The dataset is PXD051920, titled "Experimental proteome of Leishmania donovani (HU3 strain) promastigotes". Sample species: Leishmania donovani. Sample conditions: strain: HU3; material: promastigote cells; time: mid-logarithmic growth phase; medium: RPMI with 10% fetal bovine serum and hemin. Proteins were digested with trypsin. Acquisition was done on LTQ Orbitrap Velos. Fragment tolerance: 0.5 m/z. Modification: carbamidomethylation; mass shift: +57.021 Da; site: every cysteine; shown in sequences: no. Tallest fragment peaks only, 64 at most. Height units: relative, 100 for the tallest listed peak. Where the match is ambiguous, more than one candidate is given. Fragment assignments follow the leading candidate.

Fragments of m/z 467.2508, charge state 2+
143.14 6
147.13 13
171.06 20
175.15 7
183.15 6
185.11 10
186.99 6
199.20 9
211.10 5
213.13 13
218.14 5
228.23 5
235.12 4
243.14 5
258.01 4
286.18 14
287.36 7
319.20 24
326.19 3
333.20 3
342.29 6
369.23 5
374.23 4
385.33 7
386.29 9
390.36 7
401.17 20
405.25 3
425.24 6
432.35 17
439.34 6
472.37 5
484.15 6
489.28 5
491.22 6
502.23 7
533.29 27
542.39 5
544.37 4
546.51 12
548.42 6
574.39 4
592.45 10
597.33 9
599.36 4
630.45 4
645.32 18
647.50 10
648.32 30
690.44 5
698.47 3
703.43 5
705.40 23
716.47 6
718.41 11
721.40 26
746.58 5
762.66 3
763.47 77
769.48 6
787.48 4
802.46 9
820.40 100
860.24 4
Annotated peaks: 147.13: y1 +K, 218.14: y2 +A, 319.20: y3 +T, 432.35: y4 +I, 533.29: y5 +T, 648.32: y6 +D, 763.47: y7 +D, 820.40: y8 +G, 171.06: b2 +LG, 286.18: b3 +D, 401.17: b4 +D, 502.23: b5 +T, 716.47: b7 +IT, 787.48: b8 +A, 630.45: y6-H2O, 802.46: y8-H2O, 484.15: b5-H2O, 597.33: b6-H2O, 143.14: a2
Proposed sequence: LGDDTITAK (99%)
PTMs: none; Molecular formula: C39H68N10O16; Share of listed intensity explained: 55%; Bonds covered: 8 of 8; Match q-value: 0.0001; Order not fixed by the main ion series: none